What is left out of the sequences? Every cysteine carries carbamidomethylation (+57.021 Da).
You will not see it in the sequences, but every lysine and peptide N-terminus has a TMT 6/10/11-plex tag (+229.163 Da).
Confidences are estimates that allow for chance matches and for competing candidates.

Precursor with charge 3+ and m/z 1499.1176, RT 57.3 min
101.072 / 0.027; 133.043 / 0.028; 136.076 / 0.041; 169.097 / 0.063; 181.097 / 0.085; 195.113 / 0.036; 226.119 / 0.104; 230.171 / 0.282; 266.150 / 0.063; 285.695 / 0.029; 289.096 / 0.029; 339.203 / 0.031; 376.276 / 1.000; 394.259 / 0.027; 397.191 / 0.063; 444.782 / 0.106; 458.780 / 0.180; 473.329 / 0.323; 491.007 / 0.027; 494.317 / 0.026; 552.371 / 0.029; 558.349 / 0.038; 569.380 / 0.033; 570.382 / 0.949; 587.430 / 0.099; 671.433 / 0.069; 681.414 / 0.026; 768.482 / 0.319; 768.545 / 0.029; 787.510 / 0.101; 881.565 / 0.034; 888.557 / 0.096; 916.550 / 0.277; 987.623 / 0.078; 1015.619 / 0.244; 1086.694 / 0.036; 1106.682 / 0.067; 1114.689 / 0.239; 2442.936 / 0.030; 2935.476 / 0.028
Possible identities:
#1 KAEEVVPPAMYQFSQYVCQQTGLEM[Oxidation]PQLPTPPK: 0.45
#2 KAEEVVPPAM[Oxidation]YQFSQYVCQQTGLEMPQLPTPPK: 0.40
These differ only in where the modification sits.
Source protein: MICOS complex subunit MIC13 (Micos13, Q8R404) | Taxon: Mus musculus | Precursor neutral mass: 4494.331 Da
Ions assigned for the leading candidate:
y1: 376.28
y2: 473.33
y3: 570.38
y3²⁺: 285.70
y4: 671.43
y5: 768.48
y6: 881.57
y8: 1106.68
b1: 587.43
b3: 787.51
b3²⁺: 394.26
b4: 916.55
b4²⁺: 458.78
b5: 1015.62
b6: 1114.69
y3-H2O: 552.37
b9-H2O²⁺: 681.41
a4: 888.56
a5: 987.62
a6: 1086.69
int. PA: 169.10
int. PP: 195.11
int. PQ: 226.12
int. PPA: 266.15
int. CQ: 289.10
int. PQL: 339.20
int. PPAM: 397.19
immonium Q: 101.07
immonium C(cam): 133.04
immonium Y: 136.08
tag ion: 230.17

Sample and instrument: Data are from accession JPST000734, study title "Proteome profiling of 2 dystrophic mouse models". Taxon: Mus musculus. Sample conditions: strain: C57BL/6 background; material: tibialis anterior muscle; health: mixed: healthy and Duchenne muscular dystrophy models; time: 16 weeks of age; multiplexed genotypes: wild type, mdx, mdx52 (3 mice each); fraction: IEF fraction 65. Proteolytic enzyme: trypsin. Peptides were fragmented with HCD and the spectra were recorded on Q Exactive.